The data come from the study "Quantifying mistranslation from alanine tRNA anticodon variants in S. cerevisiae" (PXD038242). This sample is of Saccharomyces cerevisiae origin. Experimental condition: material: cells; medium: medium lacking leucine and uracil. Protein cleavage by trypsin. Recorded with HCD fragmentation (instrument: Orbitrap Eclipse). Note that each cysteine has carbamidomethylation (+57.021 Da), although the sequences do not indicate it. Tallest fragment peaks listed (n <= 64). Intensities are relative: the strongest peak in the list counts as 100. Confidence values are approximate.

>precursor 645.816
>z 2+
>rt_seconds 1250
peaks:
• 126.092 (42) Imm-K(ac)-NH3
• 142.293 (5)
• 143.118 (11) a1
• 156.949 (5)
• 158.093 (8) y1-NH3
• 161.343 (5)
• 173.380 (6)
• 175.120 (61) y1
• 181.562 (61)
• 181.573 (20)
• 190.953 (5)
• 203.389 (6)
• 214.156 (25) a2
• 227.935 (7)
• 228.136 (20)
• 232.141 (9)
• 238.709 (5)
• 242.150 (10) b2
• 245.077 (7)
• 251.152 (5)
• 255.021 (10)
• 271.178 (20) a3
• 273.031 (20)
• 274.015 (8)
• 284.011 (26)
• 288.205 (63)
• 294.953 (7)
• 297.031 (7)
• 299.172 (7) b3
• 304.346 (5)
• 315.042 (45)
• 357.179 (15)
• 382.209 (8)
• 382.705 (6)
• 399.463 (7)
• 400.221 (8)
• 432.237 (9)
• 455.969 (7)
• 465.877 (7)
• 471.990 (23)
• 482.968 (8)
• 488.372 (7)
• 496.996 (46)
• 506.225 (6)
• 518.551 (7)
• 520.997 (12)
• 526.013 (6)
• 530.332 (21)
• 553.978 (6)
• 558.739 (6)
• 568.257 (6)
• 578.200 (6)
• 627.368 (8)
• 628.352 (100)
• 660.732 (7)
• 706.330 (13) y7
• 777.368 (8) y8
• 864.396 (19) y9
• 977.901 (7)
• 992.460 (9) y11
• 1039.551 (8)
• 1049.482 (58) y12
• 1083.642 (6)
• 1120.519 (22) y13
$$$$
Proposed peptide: K[+42.0106]AGGASAGGWGSSR
Estimated probability: 0.95
Not ruled out: -
Mods: acetylation on K1 | Elemental formula: C53H83N19O19 | Monoisotopic mass: 1289.6113 Da | Explained intensity: 30% | Bond coverage: 7 of 13 | Source protein: ATP-dependent RNA helicase DED1 (DED1, P06634) | Precursor neutral mass: 1289.617 Da | Residues the ladder does not order: G4-A5, G8-S13